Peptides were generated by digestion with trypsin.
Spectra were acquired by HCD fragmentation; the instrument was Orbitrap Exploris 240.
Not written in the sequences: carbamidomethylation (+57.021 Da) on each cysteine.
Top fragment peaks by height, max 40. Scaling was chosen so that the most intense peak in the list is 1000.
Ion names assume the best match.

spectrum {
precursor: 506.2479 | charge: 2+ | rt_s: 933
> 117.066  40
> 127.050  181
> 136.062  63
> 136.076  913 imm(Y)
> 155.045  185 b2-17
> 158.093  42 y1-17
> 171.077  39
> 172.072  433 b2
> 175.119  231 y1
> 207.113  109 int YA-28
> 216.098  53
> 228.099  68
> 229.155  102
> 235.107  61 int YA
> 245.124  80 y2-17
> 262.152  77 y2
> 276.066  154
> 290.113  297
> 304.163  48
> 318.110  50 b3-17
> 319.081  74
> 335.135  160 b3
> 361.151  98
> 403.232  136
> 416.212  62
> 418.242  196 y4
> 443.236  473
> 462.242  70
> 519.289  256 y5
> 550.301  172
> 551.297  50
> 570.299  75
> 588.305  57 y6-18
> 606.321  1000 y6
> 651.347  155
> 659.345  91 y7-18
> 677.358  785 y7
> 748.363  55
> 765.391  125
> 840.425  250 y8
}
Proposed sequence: GNYASTGVSR
Confidence: 0.99
Mods: none
Molecular formula: C41H66N14O16
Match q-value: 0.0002
Neutral mass: 1010.481 Da